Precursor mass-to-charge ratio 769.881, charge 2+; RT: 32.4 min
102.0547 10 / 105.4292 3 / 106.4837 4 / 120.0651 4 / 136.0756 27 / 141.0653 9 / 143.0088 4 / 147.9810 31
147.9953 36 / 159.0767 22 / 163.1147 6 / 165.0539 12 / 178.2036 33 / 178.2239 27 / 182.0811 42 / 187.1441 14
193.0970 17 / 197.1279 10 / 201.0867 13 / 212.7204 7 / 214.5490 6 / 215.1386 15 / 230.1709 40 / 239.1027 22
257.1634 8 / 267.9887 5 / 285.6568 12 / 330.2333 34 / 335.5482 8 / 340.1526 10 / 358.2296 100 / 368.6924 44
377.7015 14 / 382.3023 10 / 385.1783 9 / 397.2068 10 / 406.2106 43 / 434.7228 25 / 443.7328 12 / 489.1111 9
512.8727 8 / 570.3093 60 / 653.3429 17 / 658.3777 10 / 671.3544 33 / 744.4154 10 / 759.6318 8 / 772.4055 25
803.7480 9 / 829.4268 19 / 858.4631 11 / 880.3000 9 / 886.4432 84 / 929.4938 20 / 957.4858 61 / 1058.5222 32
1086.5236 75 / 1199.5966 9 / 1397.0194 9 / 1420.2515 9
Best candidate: (tmt)-QPDTTGGAEITGY (99%)
Protein: Myomesin-1 (Myom1, Q62234) | Species: Mus musculus
Assignments: y1 = 182.08 | y2 = 239.10 | y3 = 340.15 | b1 = 358.23 | b3 = 570.31 | b4 = 671.35 | b5 = 772.41 | b6 = 829.43 | b7 = 886.44 | b8 = 957.49 | b9 = 1086.52 | b4-H2O = 653.34 | a1 = 330.23 | a8 = 929.49 | TG-H2O internal = 141.07 | TG internal = 159.08 | IT-CO internal = 187.14 | IT-H2O internal = 197.13 | AE internal = 201.09 | IT internal = 215.14 | Imm-E = 102.05 | Imm-Y = 136.08 | whole tag = 230.17

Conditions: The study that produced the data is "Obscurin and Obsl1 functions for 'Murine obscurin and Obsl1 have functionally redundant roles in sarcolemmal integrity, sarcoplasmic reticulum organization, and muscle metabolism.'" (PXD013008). Sample organism: Mus musculus. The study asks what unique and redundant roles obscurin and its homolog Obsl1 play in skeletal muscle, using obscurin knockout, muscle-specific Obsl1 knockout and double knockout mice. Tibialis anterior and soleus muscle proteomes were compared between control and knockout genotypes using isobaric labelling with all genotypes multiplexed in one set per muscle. Sample details: run type: fraction series; material: tibialis anterior muscle. Digestion protease: trypsin. The peptide ions were fragmented by HCD; the mass spectrometer was LTQ Orbitrap Elite.